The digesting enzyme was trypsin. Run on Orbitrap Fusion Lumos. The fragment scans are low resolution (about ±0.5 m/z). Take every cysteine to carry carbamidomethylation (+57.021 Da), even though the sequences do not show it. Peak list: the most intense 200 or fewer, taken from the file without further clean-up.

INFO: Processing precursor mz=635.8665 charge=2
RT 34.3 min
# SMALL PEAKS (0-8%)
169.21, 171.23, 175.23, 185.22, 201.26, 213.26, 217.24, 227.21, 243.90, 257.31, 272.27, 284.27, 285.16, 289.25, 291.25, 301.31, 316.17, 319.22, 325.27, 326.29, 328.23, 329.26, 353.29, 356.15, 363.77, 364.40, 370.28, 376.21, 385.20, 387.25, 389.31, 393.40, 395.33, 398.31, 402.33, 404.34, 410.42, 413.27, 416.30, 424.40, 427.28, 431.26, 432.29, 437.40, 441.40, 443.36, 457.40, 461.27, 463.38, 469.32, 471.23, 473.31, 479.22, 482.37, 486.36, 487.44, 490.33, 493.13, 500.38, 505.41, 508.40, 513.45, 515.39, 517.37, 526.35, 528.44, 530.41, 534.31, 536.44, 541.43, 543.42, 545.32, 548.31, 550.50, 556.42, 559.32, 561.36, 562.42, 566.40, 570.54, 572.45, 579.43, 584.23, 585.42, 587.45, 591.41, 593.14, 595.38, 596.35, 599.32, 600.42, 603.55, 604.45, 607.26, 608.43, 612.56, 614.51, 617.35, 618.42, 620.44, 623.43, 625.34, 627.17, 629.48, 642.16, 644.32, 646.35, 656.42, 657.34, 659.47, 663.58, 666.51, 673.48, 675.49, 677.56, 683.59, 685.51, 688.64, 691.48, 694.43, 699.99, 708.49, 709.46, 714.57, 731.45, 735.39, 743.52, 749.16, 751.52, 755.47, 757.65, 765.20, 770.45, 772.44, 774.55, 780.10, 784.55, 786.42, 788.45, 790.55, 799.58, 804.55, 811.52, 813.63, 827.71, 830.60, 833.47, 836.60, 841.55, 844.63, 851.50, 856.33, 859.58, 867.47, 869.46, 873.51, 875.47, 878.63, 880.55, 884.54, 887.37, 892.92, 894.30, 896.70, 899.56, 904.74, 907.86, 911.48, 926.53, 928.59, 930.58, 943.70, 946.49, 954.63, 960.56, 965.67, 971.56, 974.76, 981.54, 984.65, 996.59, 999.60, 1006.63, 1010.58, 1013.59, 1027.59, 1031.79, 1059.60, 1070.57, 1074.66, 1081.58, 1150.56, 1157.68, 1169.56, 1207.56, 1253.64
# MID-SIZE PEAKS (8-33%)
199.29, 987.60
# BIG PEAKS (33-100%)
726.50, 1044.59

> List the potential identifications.
1. IIGGGFPVGAIGGR: confident

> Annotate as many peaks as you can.
a2 = 199.29 | b2 = 227.21 | y8++ = 363.77 | y4 = 402.33 | a6 = 517.37 | y6 = 530.41 | b6 = 545.32 | y13++ = 579.43 | y7 = 629.48 | y8-NH3 = 709.46 | y8 = 726.50 | a10 = 841.55 | b10 = 869.46 | y9 = 873.51 | y10 = 930.58 | y11 = 987.60 | y12-NH3 = 1027.59 | y12 = 1044.59 | y13 = 1157.68

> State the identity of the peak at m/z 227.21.
For m/z 227.21, the assignment is b2: the first 2 residues (II), charge 1+.

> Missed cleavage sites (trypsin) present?
It has none.

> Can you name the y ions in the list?
y4, y6, y7, y8, y9, y10, y11, y12 and y13.

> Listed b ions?
b2, b6 and b10.